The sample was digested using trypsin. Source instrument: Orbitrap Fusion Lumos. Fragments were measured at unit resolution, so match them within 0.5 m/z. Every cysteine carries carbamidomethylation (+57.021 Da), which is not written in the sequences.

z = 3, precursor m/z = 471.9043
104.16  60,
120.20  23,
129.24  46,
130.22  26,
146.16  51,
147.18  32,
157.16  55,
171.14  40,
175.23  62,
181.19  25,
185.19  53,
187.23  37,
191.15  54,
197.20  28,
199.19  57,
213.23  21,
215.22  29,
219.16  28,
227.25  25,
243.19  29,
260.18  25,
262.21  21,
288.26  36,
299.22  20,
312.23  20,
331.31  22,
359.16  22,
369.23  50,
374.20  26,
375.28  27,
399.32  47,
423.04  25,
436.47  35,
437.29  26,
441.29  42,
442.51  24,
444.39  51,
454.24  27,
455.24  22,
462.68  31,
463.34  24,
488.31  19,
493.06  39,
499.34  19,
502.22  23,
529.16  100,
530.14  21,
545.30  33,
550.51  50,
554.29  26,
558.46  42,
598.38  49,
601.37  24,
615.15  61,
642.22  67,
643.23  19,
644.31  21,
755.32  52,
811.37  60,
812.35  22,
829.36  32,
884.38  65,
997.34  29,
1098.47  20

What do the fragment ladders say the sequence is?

Precursor record: m/z 471.9043 | charge 3+ | neutral mass 1412.691 Da.

y ions, from the C-terminus, starting at water plus a proton (19.018):
y1 175.23: +156.21 = R
y2 312.23: +137.00 = H
y3 369.23: +57.00 = G
y4 529.16: +159.93 = C(+57.02)
y5 642.22: +113.06 = L/I
y6 755.32: +113.10 = L/I
y7 884.38: +129.06 = E
y8 997.34: +112.96 = L/I
y9 1098.47: +101.13 = T
The whole peptide (MH+) lies 315.23 above the last y ion, matching a gap (could be E + W, in either order)

What the steps support is (315.23 Da)TLELLCGHR; they leave the rest open. Any L could be I.

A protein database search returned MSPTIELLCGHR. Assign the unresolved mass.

315.23 = MSP (calculated 315.125)
Whole peptide: calculated 1412.690 Da, measured 1412.691.

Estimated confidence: 0.99
Explained peaks:
y1 175.23
y2 312.23
y3 369.23
y3++ 185.19
y4 529.16
y5 642.22
y6 755.32
y7 884.38
y8 997.34
y8++ 499.34
y9 1098.47
y10++ 598.38
y10+++ 399.32
b2 219.16
a5 502.22
y5 M+1 643.23